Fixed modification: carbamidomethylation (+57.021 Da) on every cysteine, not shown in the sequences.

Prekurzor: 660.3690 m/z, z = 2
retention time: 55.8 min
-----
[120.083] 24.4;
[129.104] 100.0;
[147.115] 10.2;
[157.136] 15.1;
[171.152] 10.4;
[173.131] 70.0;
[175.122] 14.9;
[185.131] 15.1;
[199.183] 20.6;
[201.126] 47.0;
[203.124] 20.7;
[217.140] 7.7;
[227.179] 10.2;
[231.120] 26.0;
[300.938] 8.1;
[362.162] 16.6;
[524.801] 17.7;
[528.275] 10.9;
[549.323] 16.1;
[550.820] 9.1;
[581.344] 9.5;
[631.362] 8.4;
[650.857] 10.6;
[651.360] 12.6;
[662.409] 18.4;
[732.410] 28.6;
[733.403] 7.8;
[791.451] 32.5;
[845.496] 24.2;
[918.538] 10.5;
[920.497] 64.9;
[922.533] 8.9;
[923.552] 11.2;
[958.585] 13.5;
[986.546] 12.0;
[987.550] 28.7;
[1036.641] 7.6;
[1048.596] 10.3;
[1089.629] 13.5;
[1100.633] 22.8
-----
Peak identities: 175.122 (y1); 203.124 (a2); 231.120 (b2); 362.162 (b3); 631.362 (y6); 651.360 (prec-H2O++); 732.410 (y7); 845.496 (y8); 958.585 (y9); 1089.629 (y10)
Best candidate: MVMLLTNAASIR - 90%
Formula: C56H102N16O16S2
Monoisotopic mass: 1318.7101 Da
Backbone bonds with an ion: 6 of 11
Taxon: Brochothrix thermosphacta

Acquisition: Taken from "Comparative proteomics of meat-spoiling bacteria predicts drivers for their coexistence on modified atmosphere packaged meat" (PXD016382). Recorded for this sample: material: bacterial cells; medium: meat simulation medium; time: exponential growth phase. Protein digestion was performed with trypsin. How were the spectra acquired? On Q Exactive HF-X, using HCD.